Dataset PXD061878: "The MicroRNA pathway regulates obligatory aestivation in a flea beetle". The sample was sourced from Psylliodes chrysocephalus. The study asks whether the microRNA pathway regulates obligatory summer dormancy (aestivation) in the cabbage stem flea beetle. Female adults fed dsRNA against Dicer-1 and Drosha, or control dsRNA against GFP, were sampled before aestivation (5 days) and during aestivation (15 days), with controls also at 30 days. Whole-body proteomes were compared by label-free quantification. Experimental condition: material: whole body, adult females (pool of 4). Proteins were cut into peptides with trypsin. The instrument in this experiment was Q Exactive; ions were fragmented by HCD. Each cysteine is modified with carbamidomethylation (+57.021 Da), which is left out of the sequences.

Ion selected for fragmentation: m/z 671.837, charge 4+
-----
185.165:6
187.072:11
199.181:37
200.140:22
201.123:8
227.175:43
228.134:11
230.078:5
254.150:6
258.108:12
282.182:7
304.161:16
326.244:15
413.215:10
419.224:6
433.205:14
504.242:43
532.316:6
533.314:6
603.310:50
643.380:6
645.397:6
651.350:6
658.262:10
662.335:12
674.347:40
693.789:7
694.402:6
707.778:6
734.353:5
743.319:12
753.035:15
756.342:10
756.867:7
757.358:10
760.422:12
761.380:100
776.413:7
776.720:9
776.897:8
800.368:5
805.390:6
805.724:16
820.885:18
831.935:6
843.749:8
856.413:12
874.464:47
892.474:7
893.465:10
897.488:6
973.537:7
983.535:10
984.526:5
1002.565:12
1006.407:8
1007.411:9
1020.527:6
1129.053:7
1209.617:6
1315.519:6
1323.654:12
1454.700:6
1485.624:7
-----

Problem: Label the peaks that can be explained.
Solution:
304.16 → y2
433.21 → y3
504.24 → y4
603.31 → y5
674.35 → y6
761.38 → y7
874.46 → y8
973.54 → y9
227.18 → b2
326.24 → b3
1209.62 → b10
1323.65 → b12
662.34 → b12++
1454.70 → b13
820.89 → b15++
856.41 → b16++
199.18 → a2
187.07 → internal EG
201.12 → internal LS
258.11 → internal GEA

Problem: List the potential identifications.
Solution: {"ILVIEDHYPEGGMGEAVLSAVAEER": "99%"}

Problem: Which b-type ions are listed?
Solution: b2, b3, b10, b12, b13, b15 and b16.

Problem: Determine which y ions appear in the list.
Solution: y2, y3, y4, y5, y6, y7, y8 and y9.

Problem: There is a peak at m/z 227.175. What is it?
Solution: m/z 227.175 is labelled b2, which refers to the first 2 residues (IL), charge 1+.

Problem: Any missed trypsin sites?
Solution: No site was missed.